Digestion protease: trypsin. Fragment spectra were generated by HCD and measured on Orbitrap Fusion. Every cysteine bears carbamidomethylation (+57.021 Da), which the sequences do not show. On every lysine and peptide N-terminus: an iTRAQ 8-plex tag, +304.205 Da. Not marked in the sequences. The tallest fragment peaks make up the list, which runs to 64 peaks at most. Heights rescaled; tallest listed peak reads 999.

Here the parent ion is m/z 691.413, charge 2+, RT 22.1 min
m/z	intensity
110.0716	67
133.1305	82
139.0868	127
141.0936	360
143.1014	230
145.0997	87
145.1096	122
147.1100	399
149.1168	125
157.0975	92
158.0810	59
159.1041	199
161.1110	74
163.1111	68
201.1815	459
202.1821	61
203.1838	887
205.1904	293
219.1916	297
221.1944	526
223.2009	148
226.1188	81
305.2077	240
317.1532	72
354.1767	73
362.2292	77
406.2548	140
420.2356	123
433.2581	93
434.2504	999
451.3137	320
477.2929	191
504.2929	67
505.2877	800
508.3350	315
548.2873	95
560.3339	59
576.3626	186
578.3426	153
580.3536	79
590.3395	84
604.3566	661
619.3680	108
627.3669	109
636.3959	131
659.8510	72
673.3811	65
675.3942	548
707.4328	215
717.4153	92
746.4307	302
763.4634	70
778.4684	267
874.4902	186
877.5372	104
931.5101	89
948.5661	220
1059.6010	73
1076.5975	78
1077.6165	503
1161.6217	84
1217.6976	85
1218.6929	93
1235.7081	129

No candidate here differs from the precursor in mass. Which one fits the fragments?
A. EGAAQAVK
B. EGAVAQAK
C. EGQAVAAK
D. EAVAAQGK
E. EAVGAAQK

EAVAAQGK, labeled D. Totals of matched b and y ions: 4 for A, 4 for B, 4 for C, 14 for D and 8 for E.

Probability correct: 99%
Fragment matches:
mz,ion
434.2504,b1
505.2877,b2
604.3566,b3
675.3942,b4
451.3137,y1
508.3350,y2
746.4307,b5
778.4684,y5
948.5661,y7
707.4328,y4
477.2929,a2
874.4902,b6
576.3626,a3
406.2548,a1
636.3959,y3
619.3680,y3-NH3
877.5372,y6
931.5101,b7